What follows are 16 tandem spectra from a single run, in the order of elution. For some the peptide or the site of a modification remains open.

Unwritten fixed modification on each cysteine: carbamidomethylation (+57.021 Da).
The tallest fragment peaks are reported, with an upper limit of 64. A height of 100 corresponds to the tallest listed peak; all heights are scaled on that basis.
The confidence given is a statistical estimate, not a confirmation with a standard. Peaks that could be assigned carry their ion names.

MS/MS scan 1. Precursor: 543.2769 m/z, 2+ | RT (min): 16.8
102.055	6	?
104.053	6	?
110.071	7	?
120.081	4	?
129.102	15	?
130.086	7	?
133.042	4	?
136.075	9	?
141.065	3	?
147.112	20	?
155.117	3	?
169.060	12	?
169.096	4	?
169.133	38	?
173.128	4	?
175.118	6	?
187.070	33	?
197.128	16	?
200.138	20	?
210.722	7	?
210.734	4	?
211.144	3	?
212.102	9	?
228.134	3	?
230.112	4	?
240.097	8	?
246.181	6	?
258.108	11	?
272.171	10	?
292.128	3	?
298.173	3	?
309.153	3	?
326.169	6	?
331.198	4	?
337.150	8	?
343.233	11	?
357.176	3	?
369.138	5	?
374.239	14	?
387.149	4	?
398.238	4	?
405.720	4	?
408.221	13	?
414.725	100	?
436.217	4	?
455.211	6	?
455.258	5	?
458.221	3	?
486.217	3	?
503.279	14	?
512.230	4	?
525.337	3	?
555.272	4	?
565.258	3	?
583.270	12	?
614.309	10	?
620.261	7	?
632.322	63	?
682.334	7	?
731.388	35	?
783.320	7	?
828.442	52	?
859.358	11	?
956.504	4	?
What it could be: unknown

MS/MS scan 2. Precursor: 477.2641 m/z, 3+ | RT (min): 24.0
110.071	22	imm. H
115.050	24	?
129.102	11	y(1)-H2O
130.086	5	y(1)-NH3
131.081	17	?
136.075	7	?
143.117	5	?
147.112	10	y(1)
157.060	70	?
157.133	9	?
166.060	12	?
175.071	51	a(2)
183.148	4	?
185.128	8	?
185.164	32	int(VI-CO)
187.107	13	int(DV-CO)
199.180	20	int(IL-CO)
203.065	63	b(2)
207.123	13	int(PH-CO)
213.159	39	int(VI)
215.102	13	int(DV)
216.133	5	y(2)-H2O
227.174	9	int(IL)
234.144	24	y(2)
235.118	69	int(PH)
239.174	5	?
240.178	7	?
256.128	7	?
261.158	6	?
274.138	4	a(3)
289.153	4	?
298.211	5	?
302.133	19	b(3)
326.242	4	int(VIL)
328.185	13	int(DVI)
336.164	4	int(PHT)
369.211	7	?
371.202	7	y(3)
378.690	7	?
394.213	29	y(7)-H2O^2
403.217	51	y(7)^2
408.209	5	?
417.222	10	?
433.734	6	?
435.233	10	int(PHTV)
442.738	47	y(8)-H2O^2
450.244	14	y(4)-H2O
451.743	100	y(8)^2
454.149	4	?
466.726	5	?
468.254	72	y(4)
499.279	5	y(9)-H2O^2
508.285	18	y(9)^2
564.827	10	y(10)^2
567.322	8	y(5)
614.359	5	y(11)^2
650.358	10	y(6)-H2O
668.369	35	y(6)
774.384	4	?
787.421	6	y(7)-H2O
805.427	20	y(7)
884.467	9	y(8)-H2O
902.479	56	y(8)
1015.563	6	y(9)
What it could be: {"SDVILPHTVPHSK": "almost certain"}

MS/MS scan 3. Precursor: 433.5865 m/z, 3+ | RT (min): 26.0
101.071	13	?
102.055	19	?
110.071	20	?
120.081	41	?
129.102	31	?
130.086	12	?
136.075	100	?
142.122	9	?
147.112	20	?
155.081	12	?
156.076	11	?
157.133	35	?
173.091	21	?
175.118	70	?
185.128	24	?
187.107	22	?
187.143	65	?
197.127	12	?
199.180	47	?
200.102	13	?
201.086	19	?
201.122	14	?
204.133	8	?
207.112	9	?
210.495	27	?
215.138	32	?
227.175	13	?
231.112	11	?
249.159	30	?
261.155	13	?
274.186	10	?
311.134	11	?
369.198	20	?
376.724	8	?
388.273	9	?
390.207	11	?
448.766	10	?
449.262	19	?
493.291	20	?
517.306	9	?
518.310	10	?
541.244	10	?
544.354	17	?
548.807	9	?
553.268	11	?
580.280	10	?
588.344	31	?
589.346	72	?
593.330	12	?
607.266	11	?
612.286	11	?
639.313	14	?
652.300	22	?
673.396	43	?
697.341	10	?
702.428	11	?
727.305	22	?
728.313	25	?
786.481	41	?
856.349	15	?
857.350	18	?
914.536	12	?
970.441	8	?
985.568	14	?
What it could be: no reliable match

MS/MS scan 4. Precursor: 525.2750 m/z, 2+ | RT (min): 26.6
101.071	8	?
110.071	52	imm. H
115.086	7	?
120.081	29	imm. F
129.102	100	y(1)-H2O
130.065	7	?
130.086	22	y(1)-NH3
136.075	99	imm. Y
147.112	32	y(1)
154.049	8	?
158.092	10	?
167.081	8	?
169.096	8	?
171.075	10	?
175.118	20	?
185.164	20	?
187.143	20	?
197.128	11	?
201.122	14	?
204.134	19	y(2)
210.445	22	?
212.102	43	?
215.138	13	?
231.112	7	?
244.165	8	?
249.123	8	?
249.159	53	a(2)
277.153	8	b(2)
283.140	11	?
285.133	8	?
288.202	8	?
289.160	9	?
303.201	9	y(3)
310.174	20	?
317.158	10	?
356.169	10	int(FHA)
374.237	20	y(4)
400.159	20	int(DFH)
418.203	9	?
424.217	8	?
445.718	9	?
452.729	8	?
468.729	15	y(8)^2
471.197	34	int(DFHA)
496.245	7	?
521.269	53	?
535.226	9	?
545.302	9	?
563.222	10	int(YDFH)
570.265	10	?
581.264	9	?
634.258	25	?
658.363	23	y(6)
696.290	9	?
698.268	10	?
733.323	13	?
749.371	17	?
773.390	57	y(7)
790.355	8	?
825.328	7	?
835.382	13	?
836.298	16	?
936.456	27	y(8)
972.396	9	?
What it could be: {"IYDFHAVGK": "almost certain"}

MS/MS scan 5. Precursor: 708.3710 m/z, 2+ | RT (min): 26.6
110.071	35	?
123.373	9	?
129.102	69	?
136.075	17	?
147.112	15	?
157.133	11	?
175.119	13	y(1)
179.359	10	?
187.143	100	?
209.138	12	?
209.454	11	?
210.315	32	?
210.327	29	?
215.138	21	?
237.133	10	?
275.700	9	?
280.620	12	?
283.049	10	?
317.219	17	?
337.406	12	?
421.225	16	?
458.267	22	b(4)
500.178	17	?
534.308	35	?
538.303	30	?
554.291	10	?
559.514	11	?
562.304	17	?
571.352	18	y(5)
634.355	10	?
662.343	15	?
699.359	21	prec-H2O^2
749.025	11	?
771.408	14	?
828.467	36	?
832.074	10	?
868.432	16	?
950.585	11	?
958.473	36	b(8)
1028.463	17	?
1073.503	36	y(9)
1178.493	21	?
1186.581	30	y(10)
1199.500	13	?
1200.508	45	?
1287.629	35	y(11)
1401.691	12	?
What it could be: {"KTIDEED[Methyl]LPVSR": "about even", "KTIDE[Methyl]EDLPVSR": "less likely", "KTIDEE[Methyl]DLPVSR": "less likely"}

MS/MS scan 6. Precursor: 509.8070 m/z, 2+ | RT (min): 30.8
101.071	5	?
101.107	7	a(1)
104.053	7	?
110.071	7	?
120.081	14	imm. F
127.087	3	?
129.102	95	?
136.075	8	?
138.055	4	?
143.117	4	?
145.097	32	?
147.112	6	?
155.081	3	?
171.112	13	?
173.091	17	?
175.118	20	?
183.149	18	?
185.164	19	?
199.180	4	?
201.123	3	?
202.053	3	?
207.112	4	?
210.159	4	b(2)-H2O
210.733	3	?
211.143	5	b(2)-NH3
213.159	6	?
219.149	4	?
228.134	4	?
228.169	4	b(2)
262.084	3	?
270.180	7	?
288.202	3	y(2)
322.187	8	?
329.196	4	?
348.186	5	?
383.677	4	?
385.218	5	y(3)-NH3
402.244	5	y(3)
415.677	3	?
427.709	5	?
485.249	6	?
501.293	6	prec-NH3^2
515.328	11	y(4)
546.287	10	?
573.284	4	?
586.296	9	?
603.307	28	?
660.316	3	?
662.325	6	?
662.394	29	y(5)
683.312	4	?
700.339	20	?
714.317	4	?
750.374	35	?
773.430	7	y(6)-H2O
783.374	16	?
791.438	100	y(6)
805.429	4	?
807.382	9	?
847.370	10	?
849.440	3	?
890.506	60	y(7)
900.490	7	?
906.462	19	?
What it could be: {"KVEFINVR[Methyl]": "less likely"}

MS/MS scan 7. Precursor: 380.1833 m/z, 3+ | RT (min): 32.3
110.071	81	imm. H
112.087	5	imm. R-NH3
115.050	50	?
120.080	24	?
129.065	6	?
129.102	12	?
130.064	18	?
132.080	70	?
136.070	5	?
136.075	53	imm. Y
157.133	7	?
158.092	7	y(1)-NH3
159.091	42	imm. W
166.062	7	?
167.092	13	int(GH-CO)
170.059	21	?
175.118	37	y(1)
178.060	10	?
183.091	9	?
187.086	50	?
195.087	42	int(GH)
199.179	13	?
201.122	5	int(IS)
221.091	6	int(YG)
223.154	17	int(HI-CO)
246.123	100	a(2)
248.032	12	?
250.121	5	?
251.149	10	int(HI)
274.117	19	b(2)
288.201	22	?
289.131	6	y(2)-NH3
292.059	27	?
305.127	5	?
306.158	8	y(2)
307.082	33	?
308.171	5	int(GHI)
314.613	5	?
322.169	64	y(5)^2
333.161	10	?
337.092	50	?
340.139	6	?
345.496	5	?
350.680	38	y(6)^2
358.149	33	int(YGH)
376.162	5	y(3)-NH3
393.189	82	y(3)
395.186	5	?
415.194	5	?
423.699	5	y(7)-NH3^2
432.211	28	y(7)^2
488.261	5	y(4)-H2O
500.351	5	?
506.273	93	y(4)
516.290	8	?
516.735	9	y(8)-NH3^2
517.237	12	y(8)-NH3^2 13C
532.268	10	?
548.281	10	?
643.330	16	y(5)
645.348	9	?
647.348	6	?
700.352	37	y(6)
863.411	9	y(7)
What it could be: {"SWYGHISMR as its M+2 isotope": "almost certain"}

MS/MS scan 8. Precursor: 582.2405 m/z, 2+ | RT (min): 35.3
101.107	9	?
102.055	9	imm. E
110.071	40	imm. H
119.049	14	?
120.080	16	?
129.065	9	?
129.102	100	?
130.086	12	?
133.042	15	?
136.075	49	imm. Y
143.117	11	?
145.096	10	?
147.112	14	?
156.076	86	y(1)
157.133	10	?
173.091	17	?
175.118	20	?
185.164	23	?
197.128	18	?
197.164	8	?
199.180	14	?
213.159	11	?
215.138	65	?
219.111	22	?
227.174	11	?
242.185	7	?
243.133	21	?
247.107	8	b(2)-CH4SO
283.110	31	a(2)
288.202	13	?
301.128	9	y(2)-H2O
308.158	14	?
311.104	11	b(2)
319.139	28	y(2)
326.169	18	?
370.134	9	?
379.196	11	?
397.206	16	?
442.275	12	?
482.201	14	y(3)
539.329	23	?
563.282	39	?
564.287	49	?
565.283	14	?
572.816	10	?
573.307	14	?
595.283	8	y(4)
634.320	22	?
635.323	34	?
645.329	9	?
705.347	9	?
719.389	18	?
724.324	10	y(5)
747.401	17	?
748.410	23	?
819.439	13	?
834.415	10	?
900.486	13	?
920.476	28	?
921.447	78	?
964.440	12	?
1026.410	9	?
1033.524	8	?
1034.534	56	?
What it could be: {"M[Oxidation]YEELYYH": "highly likely"}

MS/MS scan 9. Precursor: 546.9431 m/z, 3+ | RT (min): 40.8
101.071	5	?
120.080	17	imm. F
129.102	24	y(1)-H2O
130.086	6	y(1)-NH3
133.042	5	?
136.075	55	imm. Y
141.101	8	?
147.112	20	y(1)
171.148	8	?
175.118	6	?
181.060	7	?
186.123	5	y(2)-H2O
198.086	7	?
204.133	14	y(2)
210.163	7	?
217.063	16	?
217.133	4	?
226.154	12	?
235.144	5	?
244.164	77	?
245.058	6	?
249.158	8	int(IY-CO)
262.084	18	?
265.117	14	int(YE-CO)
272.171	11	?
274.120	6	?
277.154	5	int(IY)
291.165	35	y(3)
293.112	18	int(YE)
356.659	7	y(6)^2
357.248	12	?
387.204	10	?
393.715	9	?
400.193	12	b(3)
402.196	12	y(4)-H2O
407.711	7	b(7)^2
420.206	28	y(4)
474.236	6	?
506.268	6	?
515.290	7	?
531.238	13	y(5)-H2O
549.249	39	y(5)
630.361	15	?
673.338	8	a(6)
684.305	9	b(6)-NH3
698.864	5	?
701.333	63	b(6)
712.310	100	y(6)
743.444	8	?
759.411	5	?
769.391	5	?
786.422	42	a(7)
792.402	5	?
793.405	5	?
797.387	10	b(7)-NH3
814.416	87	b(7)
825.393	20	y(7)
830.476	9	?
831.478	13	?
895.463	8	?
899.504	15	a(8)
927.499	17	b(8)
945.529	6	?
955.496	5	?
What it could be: {"NERPFGLIYEESGK": "almost certain"}

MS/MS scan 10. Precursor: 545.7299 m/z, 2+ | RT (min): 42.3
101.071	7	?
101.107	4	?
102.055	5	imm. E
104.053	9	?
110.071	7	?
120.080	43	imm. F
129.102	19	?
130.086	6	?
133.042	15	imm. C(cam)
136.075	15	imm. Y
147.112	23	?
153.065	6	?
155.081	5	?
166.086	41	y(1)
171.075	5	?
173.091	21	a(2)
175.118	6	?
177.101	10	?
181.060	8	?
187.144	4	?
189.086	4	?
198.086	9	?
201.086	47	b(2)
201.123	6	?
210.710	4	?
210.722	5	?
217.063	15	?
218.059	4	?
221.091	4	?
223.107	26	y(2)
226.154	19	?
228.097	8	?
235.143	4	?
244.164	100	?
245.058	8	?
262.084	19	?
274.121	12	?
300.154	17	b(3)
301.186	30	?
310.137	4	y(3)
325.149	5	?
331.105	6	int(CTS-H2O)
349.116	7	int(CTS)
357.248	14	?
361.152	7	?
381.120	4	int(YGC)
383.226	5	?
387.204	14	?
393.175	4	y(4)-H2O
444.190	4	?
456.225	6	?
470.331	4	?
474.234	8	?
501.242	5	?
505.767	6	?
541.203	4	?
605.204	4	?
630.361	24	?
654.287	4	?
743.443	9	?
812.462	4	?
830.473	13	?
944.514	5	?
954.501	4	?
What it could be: {"AEVYGCTSGF": "almost certain"}

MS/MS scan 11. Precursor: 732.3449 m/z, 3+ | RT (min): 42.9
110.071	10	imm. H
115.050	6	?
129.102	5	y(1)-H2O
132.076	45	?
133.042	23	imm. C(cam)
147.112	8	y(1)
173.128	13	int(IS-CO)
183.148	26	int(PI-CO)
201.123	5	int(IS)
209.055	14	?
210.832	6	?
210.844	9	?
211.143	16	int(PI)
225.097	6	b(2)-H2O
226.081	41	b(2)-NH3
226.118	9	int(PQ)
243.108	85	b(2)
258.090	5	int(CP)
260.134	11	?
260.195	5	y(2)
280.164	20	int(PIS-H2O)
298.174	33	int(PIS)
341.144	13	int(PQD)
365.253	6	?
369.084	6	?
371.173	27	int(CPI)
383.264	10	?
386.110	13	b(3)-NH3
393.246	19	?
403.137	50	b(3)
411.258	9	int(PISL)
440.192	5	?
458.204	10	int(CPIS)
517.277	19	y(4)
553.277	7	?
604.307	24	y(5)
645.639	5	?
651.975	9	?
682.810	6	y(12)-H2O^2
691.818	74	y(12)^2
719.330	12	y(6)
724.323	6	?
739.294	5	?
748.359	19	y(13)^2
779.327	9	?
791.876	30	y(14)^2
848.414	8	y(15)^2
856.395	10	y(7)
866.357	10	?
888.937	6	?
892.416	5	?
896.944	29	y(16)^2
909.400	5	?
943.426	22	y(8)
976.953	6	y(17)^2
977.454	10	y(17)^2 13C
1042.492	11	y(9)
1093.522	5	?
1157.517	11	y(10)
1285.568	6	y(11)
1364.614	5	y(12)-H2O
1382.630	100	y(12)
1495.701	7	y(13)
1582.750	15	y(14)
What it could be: {"NQCPISLPQDVSHDSPCLK": "almost certain"}

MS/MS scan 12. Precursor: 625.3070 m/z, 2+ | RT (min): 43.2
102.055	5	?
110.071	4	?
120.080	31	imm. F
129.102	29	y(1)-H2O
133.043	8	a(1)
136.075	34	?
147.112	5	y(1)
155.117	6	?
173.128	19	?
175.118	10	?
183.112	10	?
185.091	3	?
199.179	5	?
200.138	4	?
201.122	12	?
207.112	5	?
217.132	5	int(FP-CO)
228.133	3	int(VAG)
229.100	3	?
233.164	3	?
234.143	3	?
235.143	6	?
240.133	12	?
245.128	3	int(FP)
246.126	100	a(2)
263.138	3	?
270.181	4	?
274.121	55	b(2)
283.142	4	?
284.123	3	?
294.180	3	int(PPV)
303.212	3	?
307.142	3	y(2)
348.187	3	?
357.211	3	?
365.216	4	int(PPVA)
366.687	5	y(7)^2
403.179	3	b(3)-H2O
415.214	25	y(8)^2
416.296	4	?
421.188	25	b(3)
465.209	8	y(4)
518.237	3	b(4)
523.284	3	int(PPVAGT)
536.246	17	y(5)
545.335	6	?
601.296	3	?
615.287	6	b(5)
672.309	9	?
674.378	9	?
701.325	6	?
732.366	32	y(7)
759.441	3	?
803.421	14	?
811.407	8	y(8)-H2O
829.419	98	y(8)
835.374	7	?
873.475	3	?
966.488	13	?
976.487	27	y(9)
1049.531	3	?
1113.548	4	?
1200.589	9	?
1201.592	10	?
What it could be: {"CLFPPVAGTCK": "almost certain"}

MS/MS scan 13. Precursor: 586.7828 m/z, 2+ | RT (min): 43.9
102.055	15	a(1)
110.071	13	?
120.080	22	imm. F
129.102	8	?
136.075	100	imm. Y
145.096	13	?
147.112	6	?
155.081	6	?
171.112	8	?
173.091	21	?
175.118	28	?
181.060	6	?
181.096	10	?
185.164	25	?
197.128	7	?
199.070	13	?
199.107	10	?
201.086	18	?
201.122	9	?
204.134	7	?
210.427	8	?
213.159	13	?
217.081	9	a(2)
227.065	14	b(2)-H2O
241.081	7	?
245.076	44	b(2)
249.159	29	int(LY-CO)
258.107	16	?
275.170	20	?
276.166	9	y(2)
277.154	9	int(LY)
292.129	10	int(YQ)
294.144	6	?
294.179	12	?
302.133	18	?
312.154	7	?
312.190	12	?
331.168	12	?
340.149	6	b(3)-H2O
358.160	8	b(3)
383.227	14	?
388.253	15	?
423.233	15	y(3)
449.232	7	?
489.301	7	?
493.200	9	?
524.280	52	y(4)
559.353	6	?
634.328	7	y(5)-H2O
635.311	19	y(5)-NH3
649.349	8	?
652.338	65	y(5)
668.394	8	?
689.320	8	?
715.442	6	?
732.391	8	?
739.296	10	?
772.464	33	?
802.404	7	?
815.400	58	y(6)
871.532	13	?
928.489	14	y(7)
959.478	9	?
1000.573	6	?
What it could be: {"EDLYQTFSR[Methyl]": "about even"}

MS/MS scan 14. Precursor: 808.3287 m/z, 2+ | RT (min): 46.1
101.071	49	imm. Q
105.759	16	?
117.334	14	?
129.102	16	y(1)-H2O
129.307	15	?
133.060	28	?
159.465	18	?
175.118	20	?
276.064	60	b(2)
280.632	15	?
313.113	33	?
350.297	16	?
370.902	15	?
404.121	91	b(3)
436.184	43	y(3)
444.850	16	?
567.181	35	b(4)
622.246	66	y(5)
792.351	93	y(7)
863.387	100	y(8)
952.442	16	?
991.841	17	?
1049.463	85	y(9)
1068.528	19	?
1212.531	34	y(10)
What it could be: {"N[Deamidated]CQYWAGIGECEK": "almost certain"}

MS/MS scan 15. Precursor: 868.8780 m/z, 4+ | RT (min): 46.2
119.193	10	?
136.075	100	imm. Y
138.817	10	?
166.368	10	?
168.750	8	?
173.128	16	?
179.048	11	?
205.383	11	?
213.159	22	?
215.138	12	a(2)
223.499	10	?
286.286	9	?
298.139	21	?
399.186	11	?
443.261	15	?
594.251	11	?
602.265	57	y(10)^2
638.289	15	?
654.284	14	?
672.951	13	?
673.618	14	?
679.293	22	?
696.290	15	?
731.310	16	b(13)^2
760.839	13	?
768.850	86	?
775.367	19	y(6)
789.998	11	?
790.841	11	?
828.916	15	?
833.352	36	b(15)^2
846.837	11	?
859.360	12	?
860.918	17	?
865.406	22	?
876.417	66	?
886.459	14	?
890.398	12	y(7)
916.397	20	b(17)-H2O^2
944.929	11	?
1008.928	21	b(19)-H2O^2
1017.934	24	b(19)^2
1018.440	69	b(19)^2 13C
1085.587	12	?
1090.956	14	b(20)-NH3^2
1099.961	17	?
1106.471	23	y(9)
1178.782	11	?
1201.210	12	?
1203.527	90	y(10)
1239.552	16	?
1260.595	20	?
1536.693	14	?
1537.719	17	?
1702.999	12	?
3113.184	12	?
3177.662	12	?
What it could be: {"EILHHDSSASHCSFGPSQGYAPSEDNFGFYK as its M+1 isotope": "about even", "EILHHDSSASHCSFGPSQ[Deamidated]GYAPSEDNFGFYK": "less likely"}

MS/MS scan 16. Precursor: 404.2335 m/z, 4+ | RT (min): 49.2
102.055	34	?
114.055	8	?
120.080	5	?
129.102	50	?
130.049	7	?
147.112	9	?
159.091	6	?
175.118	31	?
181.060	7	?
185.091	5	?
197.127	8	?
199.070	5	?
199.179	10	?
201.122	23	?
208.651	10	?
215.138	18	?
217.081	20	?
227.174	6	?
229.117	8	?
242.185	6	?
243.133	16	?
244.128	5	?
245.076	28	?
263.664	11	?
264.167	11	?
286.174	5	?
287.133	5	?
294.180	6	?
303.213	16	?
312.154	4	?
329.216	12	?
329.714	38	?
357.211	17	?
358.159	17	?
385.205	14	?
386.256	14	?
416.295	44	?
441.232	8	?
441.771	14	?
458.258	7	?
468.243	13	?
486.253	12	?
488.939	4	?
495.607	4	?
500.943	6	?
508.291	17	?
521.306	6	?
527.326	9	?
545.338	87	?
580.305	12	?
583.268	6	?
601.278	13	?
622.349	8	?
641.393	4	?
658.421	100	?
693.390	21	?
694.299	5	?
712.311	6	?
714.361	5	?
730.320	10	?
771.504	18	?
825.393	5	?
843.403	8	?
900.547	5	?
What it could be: no confident match

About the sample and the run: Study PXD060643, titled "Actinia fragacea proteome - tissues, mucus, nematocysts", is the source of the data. Taxonomy: Actinia fragacea. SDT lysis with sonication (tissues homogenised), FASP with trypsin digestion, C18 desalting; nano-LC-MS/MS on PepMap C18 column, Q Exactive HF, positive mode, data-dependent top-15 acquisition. Peptides were generated by digestion with trypsin. For these measurements the instrument was Q Exactive HF.